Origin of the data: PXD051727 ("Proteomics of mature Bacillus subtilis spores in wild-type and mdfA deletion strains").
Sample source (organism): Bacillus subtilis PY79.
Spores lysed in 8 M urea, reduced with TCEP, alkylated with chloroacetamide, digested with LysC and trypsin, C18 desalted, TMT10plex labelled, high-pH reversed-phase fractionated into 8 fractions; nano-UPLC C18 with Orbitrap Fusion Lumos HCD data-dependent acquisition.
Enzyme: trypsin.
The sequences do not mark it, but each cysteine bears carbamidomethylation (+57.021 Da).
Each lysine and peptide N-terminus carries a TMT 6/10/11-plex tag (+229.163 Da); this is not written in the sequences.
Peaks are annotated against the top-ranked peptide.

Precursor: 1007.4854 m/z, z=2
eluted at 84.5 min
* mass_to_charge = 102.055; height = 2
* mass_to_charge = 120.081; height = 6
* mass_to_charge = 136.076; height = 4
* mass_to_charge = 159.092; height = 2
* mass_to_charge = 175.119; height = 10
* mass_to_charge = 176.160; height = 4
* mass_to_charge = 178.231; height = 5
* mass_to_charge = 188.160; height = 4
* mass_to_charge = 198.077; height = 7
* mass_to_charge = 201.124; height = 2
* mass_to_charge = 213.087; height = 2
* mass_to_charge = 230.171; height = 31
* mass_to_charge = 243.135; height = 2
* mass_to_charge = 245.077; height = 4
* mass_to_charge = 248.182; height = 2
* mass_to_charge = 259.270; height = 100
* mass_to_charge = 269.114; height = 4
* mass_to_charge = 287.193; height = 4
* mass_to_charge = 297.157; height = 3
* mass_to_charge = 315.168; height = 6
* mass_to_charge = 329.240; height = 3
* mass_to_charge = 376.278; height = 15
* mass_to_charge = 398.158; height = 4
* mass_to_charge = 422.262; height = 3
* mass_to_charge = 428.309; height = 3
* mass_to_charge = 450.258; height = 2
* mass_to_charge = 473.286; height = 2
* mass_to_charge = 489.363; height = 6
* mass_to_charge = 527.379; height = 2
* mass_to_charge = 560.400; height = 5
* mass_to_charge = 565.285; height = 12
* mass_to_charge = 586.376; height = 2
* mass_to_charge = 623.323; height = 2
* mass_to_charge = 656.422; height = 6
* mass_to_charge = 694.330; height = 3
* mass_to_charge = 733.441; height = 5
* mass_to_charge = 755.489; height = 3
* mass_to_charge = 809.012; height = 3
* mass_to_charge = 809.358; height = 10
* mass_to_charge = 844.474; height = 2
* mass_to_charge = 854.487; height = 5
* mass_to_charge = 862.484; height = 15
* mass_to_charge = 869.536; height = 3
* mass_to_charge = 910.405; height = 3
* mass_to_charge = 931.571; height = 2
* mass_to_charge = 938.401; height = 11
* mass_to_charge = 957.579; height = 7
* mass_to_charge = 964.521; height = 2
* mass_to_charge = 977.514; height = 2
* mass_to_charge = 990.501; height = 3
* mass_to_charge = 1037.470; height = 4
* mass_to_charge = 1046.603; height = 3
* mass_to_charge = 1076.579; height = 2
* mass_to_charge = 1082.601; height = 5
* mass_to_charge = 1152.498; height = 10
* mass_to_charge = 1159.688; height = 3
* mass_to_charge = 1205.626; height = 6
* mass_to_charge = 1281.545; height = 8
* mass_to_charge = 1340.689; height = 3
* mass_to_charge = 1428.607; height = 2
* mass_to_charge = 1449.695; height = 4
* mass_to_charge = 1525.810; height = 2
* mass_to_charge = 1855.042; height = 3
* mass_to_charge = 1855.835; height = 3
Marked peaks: 175.119 = y1 +R, 473.286 = y4 +AQV, 586.376 = y5 +L, 733.441 = y6 +F, 862.484 = y7 +E, 977.514 = y8 +N(deam), 1076.579 = y9 +V, 1205.626 = y10 +E, 1449.695 = y12 +ED, 287.193 = b1 +G, 450.258 = b2 +Y, 565.285 = b3 +D, 694.330 = b4 +E, 809.358 = b5 +D, 938.401 = b6 +E, 1037.470 = b7 +V, 1152.498 = b8 +N(deam), 1281.545 = b9 +E, 1428.607 = b10 +F, 844.474 = y7-H2O, 422.262 = a2, 910.405 = a6, 102.055 = E immonium, 120.081 = F immonium, 136.076 = Y immonium, 230.171 = cleaved tag
ID: GYDEDEVN(deam)EFLAQVR
Probability: 99%
Also possible: none
Calculated monoisotopic mass: 2012.9530 Da
Error: +1.6 ppm
Intensity explained: 41%
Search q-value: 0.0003
Protein: Septum site-determining protein DivIVA (divIVA, P71021)
Organism: Bacillus subtilis
Neutral mass: 2012.956 Da
Residues the ladder does not order: A12-V14